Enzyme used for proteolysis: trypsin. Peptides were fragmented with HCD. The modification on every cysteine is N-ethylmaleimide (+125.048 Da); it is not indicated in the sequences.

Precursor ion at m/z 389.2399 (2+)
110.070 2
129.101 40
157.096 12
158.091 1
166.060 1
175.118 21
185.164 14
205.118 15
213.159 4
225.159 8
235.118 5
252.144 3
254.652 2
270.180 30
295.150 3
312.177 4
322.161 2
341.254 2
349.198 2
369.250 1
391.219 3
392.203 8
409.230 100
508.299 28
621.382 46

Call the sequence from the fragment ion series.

Taking the precursor at m/z 389.2399 with its charge of 2+, we get a neutral mass of 776.465 Da.

y-ion ladder, read starting at the C-terminus, from H2O plus a proton (19.018):
y1 175.118: +156.100 = R
y2 312.177: +137.059 = H
y3 409.230: +97.053 = P
y4 508.299: +99.069 = V
y5 621.382: +113.083 = L/I
From the last y ion up to MH+: 156.09 = a gap consistent with R, or G + V

Series: b; read from: N-terminus; start: a proton (1.007):
b? 157.096: +156.089 = a gap consistent with R, or G + V
b? 270.180: +113.084 = L/I
b? 369.250: +99.070 = V
Subtract the last b ion from the whole peptide (MH+, less water): 390.21 = a gap (residues unknown)

From these steps alone: <156.089>LVPHR. Each L may be isoleucine.

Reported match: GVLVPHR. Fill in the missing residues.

GV accounts for the 156.089 gap (calc. 156.090).
Total: 776.466 Da calculated, 776.465 Da from the precursor.

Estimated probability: 99%
Annotation: 110.070 is H immonium, 129.101 is a2, 157.096 is b2, 158.091 is y1-NH3, 175.118 is y1, 185.164 is int VL-CO, 213.159 is int VL, 235.118 is int PH, 254.652 is y4²⁺, 270.180 is b3, 295.150 is y2-NH3, 312.177 is y2, 341.254 is a4, 369.250 is b4, 391.219 is y3-H2O, 392.203 is y3-NH3, 409.230 is y3, 508.299 is y4, 621.382 is y5